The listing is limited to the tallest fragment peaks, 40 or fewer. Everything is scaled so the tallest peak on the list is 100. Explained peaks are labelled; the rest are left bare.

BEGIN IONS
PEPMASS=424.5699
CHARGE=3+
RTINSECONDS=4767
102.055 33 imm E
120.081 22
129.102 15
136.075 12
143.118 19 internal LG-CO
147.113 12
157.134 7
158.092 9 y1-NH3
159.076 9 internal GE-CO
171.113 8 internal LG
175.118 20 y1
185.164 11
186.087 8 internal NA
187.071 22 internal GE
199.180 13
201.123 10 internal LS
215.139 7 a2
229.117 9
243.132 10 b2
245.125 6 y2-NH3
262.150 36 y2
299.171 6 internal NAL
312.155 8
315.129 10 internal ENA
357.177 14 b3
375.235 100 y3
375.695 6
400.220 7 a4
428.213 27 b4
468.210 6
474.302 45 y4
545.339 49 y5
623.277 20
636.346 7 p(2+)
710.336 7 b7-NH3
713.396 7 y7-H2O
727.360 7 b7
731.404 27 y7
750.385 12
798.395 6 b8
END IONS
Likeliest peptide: IENALGEAVLSR
Probability correct: 0.99
Chemical formula: C54H94N16O19; Calculated mass: 1270.6881 Da; Explained intensity: 77%; Bond coverage: 9 of 11; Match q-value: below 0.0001; Stretches of unproven order: I1-E2, G6-E7

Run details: The peptides come from proteins digested with trypsin. Instrument = Orbitrap Exploris 480; fragmentation = HCD.